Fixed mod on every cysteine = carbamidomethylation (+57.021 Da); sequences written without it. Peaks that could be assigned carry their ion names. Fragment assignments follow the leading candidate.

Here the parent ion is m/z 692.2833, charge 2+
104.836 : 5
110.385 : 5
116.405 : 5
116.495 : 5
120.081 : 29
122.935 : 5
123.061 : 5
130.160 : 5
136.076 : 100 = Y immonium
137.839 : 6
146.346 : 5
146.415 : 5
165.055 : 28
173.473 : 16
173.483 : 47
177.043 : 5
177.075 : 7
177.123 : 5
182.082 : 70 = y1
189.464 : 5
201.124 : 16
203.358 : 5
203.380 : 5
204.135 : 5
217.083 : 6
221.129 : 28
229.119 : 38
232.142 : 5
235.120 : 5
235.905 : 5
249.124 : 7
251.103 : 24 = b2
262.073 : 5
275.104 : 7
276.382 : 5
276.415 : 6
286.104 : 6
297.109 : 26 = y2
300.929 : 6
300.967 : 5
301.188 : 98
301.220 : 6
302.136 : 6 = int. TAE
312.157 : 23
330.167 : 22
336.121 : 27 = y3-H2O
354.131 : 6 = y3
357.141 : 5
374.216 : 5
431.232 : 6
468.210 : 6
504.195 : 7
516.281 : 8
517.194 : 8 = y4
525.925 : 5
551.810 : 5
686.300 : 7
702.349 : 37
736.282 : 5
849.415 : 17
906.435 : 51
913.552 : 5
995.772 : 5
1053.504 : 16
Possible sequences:
1) YSISDTAEYGDY (good, 85%)
Modifications: none; Monoisotopic mass: 1382.5514 Da; Matched intensity: 28%; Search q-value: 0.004; Protein: Ketol-acid reductoisomerase (NADP(+)) (ilvC, Q72CA6); Organism: Nitratidesulfovibrio vulgaris; Order taken from the database: Y1-S2, I3-E8

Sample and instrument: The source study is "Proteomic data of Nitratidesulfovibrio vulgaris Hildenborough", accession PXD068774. Species sampled: Nitratidesulfovibrio vulgaris str. Hildenborough. Sample details: strain: Hildenborough DSM 644; material: whole cell pellet; treatment: no sulfamethoxazole; dose: 0 µM; medium: hydrogen, acetate, sulfate; time: day 31, late stationary phase; extract: tryptic digest of crude extract. For digestion, trypsin was used. Instrument = Orbitrap Fusion; fragmentation = HCD.